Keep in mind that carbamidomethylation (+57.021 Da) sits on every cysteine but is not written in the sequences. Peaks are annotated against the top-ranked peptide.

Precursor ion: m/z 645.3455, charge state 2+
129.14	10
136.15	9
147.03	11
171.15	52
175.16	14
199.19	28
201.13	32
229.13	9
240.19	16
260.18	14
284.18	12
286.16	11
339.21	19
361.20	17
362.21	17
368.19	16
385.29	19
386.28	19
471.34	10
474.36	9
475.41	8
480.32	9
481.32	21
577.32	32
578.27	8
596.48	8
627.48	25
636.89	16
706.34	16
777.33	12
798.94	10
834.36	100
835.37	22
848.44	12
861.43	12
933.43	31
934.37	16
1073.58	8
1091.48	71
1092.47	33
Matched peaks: 175.16 is y1 | 480.32 is y4 | 577.32 is y5 | 706.34 is y6 | 777.33 is y7 | 834.36 is y8 | 933.43 is y9 | 1091.48 is y11 | 199.19 is b2 | 229.13 is y2-NH3 | 1073.58 is y11-H2O | 339.21 is b4-H2O | 171.15 is a2 | 578.27 is y5 M+1 | 835.37 is y8 M+1 | 934.37 is y9 M+1 | 1092.47 is y11 M+1
Candidate: VVGTVGAEPFSAR (confidence 99%)
Protein match: FRAS1-related extracellular matrix 2b (frem2b, B6IDE7)
Protein positions: 2460-2472
Taxon: Danio rerio
Observed mass: 1288.676 Da

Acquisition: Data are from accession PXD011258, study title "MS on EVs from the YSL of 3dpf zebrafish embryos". The biological source of the sample is Danio rerio. Experimental condition: material: extracellular vesicles. Peptides were produced with trypsin as the protease. Peptides were fragmented with HCD and the spectra were recorded on LTQ Orbitrap. Fragment m/z values are accurate only to about 0.5.